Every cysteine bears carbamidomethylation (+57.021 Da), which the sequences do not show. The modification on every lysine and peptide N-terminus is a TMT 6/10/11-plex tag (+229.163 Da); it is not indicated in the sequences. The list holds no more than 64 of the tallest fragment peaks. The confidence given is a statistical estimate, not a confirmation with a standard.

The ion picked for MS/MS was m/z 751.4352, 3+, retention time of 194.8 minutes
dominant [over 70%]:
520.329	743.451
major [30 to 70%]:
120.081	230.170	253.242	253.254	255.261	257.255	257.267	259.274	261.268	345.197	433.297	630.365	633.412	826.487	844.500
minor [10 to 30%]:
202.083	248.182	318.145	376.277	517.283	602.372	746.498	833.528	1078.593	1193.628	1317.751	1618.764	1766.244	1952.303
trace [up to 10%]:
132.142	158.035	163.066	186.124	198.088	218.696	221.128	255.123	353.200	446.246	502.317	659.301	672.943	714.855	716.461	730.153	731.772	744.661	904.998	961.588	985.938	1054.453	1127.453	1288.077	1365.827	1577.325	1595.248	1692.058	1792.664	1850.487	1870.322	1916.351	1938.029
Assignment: N(+0.98)TALLTFSNVQSLISGK (99%)
Elemental formula: C95[13C]8H172N22[15N]2O31
Cleavages seen: 14 of 16
Protein: VWFD domain-containing protein (MGAL_10B092382A, A0A8B6HNF8)
Residues: 1368-1384
Organism: Mytilus galloprovincialis
Neutral mass: 2251.284 Da
Peak assignments:
- 120.08: immonium F
- 202.08: int(SN)
- 230.17: intact tag
- 345.20: b1
- 376.28: y1
- 433.30: y2
- 446.25: b2
- 502.32: y3-H2O
- 517.28: b3
- 520.33: y3
- 602.37: a4
- 630.37: b4
- 633.41: y4
- 743.45: b5
- 746.50: y5
- 826.49: b6-H2O
- 833.53: y6
- 844.50: b6
- 961.59: y7
- 1078.59: b8

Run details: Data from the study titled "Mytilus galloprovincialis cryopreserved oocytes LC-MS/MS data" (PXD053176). Sample origin: Mytilus galloprovincialis. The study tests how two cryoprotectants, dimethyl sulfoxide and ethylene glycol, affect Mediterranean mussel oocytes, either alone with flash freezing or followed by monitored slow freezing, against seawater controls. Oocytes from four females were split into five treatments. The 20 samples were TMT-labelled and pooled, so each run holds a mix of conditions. The sample: material: oocytes; multiplexed conditions: seawater control, DMSO 1.5 M, ethylene glycol 1.5 M, each cryoprotectant with flash freezing or monitored slow freezing; fraction: 8. Proteolysis: trypsin. The peptides were measured on LTQ Orbitrap Elite.